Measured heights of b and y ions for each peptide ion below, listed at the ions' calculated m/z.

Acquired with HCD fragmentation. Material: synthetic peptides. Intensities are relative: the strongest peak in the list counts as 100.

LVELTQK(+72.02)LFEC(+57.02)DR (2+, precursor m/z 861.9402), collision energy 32
- [175.119,47.6] y1
- [213.160,100.0] b2
- [290.146,7.7] y2
- [342.202,89.1] b3
- [455.286,13.8] b4
- [499.300,0.7] b8^2
- [556.334,8.9] b5
- [579.219,1.9] y4
- [684.393,4.1] b6
- [726.288,1.0] y5
- [884.509,8.6] b7
- [997.593,1.6] b8
- [1273.704,0.4] b10

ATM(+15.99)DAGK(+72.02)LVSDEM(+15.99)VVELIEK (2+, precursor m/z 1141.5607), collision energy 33
- [147.113,29.3] y1
- [276.155,65.8] y2
- [389.239,36.6] y3
- [435.154,71.3] b4
- [502.324,100.0] y4
- [506.192,32.2] b5
- [563.213,28.9] b6
- [631.366,71.2] y5
- [730.435,50.9] y6
- [763.329,44.6] b7
- [876.413,32.0] b8
- [1307.640,64.6] y11
- [1406.708,40.8] y12
- [1519.792,40.7] y13

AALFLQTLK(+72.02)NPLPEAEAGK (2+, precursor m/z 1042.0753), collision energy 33
- [143.081,4.1] b2
- [147.113,6.8] y1
- [204.134,9.8] y2
- [256.166,34.8] b3
- [275.171,14.3] y3
- [403.234,22.2] b4
- [404.214,5.9] y4
- [475.251,16.5] y5
- [516.318,7.2] b5
- [644.377,4.9] b6
- [701.346,100.0] y7
- [745.424,5.5] b7
- [814.430,7.5] y8
- [911.483,54.1] y9
- [1025.526,25.8] y10
- [1225.642,18.8] y11
- [1338.726,6.7] y12
- [1439.774,14.6] y13
- [1567.833,4.9] y14
- [1680.917,4.7] y15

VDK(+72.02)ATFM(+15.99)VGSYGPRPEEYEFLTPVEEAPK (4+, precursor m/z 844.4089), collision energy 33
- [147.113,13.8] y1
- [215.103,6.0] b2
- [244.166,28.2] y2
- [315.203,10.3] y3
- [385.208,30.3] y7^2
- [415.219,28.2] b3
- [435.732,7.4] y8^2
- [441.207,5.5] b7^2
- [444.245,8.8] y4
- [486.256,5.7] b4
- [573.288,12.0] y5
- [587.304,3.1] b5
- [672.356,11.3] y6
- [734.372,4.4] b6
- [769.409,100.0] y7
- [870.457,40.7] y8
- [881.407,10.0] b7
- [976.957,5.2] b17^2
- [980.476,3.5] b8
- [983.541,11.8] y9
- [1037.497,4.7] b9
- [1123.010,3.8] b19^2
- [1124.529,3.6] b10
- [1130.609,10.9] y10

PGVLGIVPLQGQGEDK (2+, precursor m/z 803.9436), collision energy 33
- [147.113,8.6] y1
- [155.081,44.4] b2
- [254.150,56.9] b3
- [262.140,4.5] y2
- [367.234,14.7] b4
- [424.255,28.0] b5
- [448.204,7.0] y4
- [486.243,1.6] y9^2
- [537.340,21.6] b6
- [576.262,3.7] y5
- [620.830,2.9] y12^2
- [633.284,23.6] y6
- [636.408,10.0] b7
- [761.342,6.4] y7
- [874.427,5.3] y8
- [971.479,100.0] y9
- [1070.548,32.6] y10
- [1183.632,6.5] y11
- [1240.653,22.6] y12
- [1353.737,10.4] y13

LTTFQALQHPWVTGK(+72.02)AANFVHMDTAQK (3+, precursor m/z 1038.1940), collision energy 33
- [147.113,25.1] y1
- [215.139,43.2] b2
- [275.171,17.6] y2
- [346.208,18.3] y3
- [415.695,19.8] y7^2
- [447.256,51.2] y4
- [562.283,30.3] y5
- [591.314,24.6] b5
- [662.346,13.7] b11^2
- [662.351,13.7] b6
- [666.822,15.1] y12^2
- [693.324,50.4] y6
- [790.915,10.9] b14^2
- [830.383,100.0] y7
- [903.493,14.6] b8
- [929.451,56.6] y8
- [1037.015,28.6] y18^2
- [1040.552,33.6] b9
- [1076.519,36.7] y9
- [1105.544,15.3] y19^2
- [1190.562,33.3] y10
- [1261.599,63.4] y11
- [1261.634,63.4] y22^2
- [1332.636,42.5] y12
- [1333.663,32.3] b23^2
- [1422.753,22.5] b12
- [1589.774,21.6] y14
- [1690.822,38.4] y15

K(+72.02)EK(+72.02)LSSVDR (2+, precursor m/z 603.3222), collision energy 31
- [175.119,83.8] y1
- [290.146,10.8] y2
- [322.187,0.9] b4^2
- [330.166,49.5] b2
- [389.214,3.4] y3
- [438.743,5.1] y7^2
- [476.246,23.6] y4
- [530.282,59.6] b3
- [563.278,84.6] y5
- [643.366,8.4] b4
- [676.362,84.7] y6
- [730.398,3.1] b5
- [876.479,100.0] y7
- [1005.521,41.6] y8
- [1031.526,0.6] b8

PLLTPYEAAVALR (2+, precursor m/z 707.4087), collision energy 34
- [175.119,10.7] y1
- [211.144,50.5] b2
- [288.203,2.5] y2
- [324.228,18.9] b3
- [359.240,1.4] y3
- [425.276,6.0] b4
- [458.309,1.8] y4
- [495.274,4.4] y9^2
- [529.346,2.5] y5
- [545.798,1.9] y10^2
- [600.383,10.1] y6
- [729.425,6.1] y7
- [892.489,7.5] y8
- [989.541,100.0] y9
- [1090.589,25.9] y10
- [1203.673,23.3] y11
- [1316.757,4.1] y12

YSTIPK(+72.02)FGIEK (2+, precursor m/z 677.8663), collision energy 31
- [147.113,10.7] y1
- [251.103,9.4] b2
- [276.155,7.1] y2
- [352.150,12.3] b3
- [389.239,1.6] y3
- [445.753,22.1] y7^2
- [446.261,13.3] y4
- [455.239,0.2] b7^2
- [502.295,0.3] y8^2
- [540.292,1.3] b9^2
- [562.287,1.4] b5
- [593.329,16.7] y5
- [762.403,3.5] b6
- [793.445,9.4] y6
- [890.498,100.0] y7
- [966.493,0.7] b8
- [1003.582,9.7] y8
- [1104.630,4.2] y9
- [1191.662,4.5] y10

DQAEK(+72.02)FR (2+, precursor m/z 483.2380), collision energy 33
- [175.119,57.0] y1
- [244.093,60.7] b2
- [315.130,8.7] b3
- [322.187,41.4] y2
- [361.695,5.3] y5^2
- [522.303,69.0] y3
- [651.346,100.0] y4
- [722.383,71.6] y5

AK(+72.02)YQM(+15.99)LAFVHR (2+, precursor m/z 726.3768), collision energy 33
- [175.119,69.2] y1
- [272.160,100.0] b2
- [312.178,33.0] y2
- [411.246,24.5] y3
- [435.224,16.2] b3
- [558.315,41.3] y4
- [590.800,16.7] y9^2
- [629.352,44.1] y5
- [690.858,8.2] y10^2
- [710.318,6.2] b5
- [742.436,46.9] y6
- [889.471,30.9] y7
- [1017.530,27.2] y8
- [1180.593,40.8] y9

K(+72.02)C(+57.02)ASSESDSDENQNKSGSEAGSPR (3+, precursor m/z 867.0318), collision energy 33
- [175.119,29.7] y1
- [361.154,100.0] b2
- [519.223,7.8] b4
- [822.330,30.4] b7
- [1662.731,8.5] y16

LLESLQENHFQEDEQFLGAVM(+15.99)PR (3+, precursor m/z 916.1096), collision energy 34
- [175.119,45.7] y1
- [227.175,56.9] b2
- [272.172,46.3] y2
- [356.218,12.3] b3
- [419.207,11.0] y3
- [443.250,8.0] b4
- [518.276,15.0] y4
- [589.313,21.5] y5
- [646.334,100.0] y6
- [759.418,53.7] y7
- [856.892,7.4] b14^2
- [906.487,31.3] y8
- [910.425,17.0] y15^2
- [1034.545,8.4] y9
- [1163.588,16.2] y10